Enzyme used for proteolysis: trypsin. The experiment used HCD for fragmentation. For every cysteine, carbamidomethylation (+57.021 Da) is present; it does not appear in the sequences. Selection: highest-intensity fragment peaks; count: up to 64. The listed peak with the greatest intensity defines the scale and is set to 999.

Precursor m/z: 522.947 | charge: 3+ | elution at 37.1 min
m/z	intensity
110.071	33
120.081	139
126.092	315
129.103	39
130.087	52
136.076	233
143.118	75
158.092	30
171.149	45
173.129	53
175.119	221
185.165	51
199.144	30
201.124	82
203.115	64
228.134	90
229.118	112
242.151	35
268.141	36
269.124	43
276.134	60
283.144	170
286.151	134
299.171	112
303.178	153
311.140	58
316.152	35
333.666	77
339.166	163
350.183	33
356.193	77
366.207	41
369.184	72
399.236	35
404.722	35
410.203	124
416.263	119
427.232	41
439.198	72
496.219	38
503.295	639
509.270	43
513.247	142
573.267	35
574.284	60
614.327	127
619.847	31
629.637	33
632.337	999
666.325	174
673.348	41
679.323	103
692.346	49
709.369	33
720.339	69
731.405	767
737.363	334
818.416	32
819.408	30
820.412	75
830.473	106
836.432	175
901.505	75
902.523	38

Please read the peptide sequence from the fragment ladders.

The precursor's neutral mass is 1565.819 Da, given m/z 522.947 and charge 3+.

y series (read from the C-terminus; start 19.018, water plus a proton):
y1 175.119: +156.101 = R
y2 303.178: +128.059 = Q
y3 416.263: +113.085 = L/I
y4 503.295: +87.032 = S
y5 632.337: +129.042 = E
y6 731.405: +99.068 = V
y7 830.473: +99.068 = V
y8 901.505: +71.032 = A
Mass difference, last y ion to MH+: 665.32 = an unresolved gap

Reading the b ions from the N-terminus, with a proton (1.007) as the start:
b2 311.140: +310.133 = perhaps F + Y (order unknown)
b3 439.198: +128.058 = Q
b4 496.219: +57.021 = G
b ion 666.325: +170.106 = perhaps A + V, or G + L/I (order unknown)
b ion 737.363: +71.038 = A
b ion 836.432: +99.069 = V

Result: <310.133>QG<170.106>AVVESLQR, incomplete where a mass is shown. Each L may be isoleucine.

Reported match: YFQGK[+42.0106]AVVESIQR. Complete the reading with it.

310.133 Da is YF, whose residues add up to 310.132.
170.106 Da is K[+42.0106], whose residues add up to 170.106.
Peptide mass: 1565.820 Da (calculated).

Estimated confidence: 90%
Annotation: 175.12 = y1, 303.18 = y2, 416.26 = y3, 503.30 = y4, 632.34 = y5, 731.41 = y6, 366.21 = y6^2, 830.47 = y7, 901.51 = y8, 311.14 = b2, 439.20 = b3, 496.22 = b4, 666.33 = b5, 333.67 = b5^2, 737.36 = b6, 369.18 = b6^2, 836.43 = b7, 158.09 = y1-NH3, 286.15 = y2-NH3, 399.24 = y3-NH3, 614.33 = y5-H2O, 619.85 = y11-H2O^2, 720.34 = b6-NH3, 818.42 = b7-H2O, 819.41 = b7-NH3, 410.20 = b7-NH3^2, 283.14 = a2, 709.37 = a6, 171.15 = int. VV-CO, 173.13 = int. SI-CO, 199.14 = int. VV, 201.12 = int. SI, 228.13 = int. GK[+42.0106], 229.12 = int. VE, 242.15 = int. K[+42.0106]A, 276.13 = int. FQ, 299.17 = int. GK[+42.0106]A, 316.15 = int. VES, 356.19 = int. QGK[+42.0106], 427.23 = int. QGK[+42.0106]A, 120.08 = immonium F, 126.09 = immonium K(ac)-NH3, 136.08 = immonium Y, 143.12 = immonium K(ac)